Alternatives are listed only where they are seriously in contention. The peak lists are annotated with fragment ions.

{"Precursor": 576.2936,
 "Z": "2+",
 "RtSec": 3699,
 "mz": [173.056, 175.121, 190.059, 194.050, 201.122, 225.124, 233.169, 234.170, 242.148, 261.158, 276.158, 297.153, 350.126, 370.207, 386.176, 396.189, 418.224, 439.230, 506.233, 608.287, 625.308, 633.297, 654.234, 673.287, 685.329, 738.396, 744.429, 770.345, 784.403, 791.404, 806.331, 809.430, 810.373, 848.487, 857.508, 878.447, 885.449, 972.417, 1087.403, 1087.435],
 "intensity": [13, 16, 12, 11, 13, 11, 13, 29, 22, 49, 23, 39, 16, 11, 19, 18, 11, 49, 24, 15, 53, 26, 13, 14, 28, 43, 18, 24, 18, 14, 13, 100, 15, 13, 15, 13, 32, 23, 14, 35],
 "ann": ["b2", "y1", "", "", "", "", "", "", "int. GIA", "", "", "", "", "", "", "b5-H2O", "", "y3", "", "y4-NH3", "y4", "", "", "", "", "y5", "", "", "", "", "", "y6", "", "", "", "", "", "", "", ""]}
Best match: GDGIALWYTR
Confidence in the match: almost certain, 99%
PTMs: none
Calculated mass: 1150.5771 Da
Error: -3.9 ppm
Explained intensity: 35%
From protein: Lman2 protein (Lman2, B0BNG3)
Protein positions: 132-141
Neutral mass: 1150.573 Da

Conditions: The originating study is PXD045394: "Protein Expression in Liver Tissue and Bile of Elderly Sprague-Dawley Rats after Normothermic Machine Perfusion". Origin (species): Rattus norvegicus. The peptides result from digestion with trypsin. Tandem mass spectra were obtained on impact II.